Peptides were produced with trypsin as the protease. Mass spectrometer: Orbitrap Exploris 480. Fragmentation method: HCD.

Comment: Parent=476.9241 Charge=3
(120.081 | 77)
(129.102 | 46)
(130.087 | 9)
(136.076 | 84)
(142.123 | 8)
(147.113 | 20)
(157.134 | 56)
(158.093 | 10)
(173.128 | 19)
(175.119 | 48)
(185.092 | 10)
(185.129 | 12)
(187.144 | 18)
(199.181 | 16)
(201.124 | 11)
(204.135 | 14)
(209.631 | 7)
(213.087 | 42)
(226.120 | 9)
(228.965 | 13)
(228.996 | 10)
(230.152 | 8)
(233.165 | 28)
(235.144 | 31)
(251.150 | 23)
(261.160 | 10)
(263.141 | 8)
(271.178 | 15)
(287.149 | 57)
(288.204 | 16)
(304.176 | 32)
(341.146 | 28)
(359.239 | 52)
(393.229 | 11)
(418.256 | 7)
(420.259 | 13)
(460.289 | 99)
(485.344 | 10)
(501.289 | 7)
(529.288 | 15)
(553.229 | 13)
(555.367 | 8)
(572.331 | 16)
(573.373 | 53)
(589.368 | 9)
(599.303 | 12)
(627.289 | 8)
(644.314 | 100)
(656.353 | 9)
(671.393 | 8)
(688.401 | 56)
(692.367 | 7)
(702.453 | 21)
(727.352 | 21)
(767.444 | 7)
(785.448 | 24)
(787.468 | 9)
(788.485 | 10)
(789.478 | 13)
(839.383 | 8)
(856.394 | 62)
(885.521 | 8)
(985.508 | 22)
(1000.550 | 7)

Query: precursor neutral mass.
1427.750 Da [(m/z − 1.00728) × 3].

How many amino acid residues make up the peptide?
It contains 12 residues.

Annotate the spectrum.
175.119: y1+ +R, 288.204: y2+ +I, 359.239: y3+ +A, 460.289: y4+ +T, 573.373: y5+ +L, 688.401: y6+ +D, 785.448: y7+ +P, 393.229: y7++, 304.176: b2+ +FR, 529.288: b4+ +PQ, 644.314: b5+ +D, 856.394: b7+ +PD, 158.093: y1-NH3+, 271.178: y2-NH3+, 555.367: y5-H2O+, 767.444: y7-H2O+, 287.149: b2-NH3+, 627.289: b5-NH3+, 501.289: a4+, 157.134: AI-CO internal, 185.092: DP-CO internal, 185.129: AI internal, 213.087: DP internal, 226.120: PQ internal, 341.146: PQD internal, 120.081: imm(F)

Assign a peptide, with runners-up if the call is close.
FRPQDPDLTAIR
Probability: 99%

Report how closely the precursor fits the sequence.
Calculated m/z: 476.9246; error: -1.1 ppm.

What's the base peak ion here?
m/z 644.314: b5+, the first 5 residues (FRPQD), charge 1+.

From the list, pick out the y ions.
y1, y2, y3, y4, y5, y6 and y7.